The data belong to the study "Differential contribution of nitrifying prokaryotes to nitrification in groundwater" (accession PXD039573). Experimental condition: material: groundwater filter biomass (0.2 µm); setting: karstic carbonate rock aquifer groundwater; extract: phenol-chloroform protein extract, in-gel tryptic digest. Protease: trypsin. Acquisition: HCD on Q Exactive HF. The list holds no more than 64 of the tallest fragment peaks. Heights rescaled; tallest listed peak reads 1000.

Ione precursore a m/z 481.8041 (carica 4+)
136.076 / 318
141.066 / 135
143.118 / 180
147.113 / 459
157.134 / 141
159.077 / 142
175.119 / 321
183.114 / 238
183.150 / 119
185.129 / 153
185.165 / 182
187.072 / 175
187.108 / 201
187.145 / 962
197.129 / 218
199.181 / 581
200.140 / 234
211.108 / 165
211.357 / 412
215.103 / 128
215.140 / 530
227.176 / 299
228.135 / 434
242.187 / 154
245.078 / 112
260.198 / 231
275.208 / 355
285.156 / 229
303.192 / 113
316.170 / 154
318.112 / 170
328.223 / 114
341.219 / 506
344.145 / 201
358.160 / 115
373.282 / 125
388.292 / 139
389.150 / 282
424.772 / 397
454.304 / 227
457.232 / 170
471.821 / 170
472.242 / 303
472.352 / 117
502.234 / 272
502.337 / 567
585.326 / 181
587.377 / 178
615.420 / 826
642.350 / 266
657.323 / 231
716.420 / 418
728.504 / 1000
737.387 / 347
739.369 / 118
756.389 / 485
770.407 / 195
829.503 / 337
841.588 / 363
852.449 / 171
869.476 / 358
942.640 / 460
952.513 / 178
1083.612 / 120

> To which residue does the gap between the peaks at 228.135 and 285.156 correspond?
Gap of 57.021 observed, consistent with residue mass 57.021 for glycine (G).

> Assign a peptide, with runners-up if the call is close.
INGIKEDVITILLNLKK - 99%

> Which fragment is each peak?
728.504 y6 | 615.420 y5 | 502.337 y4 | 341.219 int LLN | 942.640 y8 | 147.113 y1 | 228.135 b2 | 841.588 y7 | 869.476 b8 | 275.208 y2 | 472.242 int KEDV | 200.140 a2 | 285.156 b3 | 454.304 int ILLN | 344.145 int EDV | 770.407 b7 | 852.449 b8-NH3 | 471.821 y8++ | 457.232 int EDVI | 211.108 b2-NH3 | 388.292 y3 | 1083.612 b10 | 328.223 int ITI

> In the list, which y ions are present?
y1, y2, y3, y4, y5, y6, y7 and y8.